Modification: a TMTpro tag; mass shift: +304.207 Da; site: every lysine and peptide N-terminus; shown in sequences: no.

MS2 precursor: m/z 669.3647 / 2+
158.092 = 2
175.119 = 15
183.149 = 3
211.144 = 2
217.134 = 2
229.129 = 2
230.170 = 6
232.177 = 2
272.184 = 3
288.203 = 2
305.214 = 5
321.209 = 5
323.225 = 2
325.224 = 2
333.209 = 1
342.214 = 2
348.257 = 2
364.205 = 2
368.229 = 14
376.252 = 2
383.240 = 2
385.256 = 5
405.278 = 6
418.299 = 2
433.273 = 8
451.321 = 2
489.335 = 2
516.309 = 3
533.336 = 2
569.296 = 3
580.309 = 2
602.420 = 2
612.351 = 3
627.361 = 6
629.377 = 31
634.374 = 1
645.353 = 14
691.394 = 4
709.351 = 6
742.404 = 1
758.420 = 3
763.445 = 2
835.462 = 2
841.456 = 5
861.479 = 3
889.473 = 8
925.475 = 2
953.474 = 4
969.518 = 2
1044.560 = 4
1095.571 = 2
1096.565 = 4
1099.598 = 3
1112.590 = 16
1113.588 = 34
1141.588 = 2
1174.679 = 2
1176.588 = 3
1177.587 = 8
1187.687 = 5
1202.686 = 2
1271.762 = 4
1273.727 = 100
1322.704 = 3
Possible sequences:
1) QM(+15.99)EPFPLR | very high, 99%
Modifications: oxidation on M2
Calculated mass: 1336.7134 Da
Bond coverage: 6 of 7
Source protein: Peptide deformylase, mitochondrial (Pdf, S4R2K0)
Protein's organism: Mus musculus
Neutral mass: 1336.715 Da
Labelled peaks:
629.377: y5
175.119: y1
645.353: b3-CH4SO
368.229: y3-NH3
433.273: b1
889.473: b5-CH4SO
709.351: b3
405.278: a1
841.456: y7-CH4SO
305.214: cleaved tag
385.256: y3
953.474: b5
516.309: b2-CH4SO
612.351: y5-NH3
758.420: y6
925.475: a5
288.203: y2
158.092: y1-NH3
580.309: b2
742.404: b4-CH4SO

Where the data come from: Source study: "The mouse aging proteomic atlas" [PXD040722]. Sample species: Mus musculus. Experimental condition: strain: C57BL/6J; genotype: wild type; mixed in run: ages 6, 15, 24 and 30 months. The digesting enzyme was trypsin. The instrument in this experiment was Orbitrap Fusion Lumos.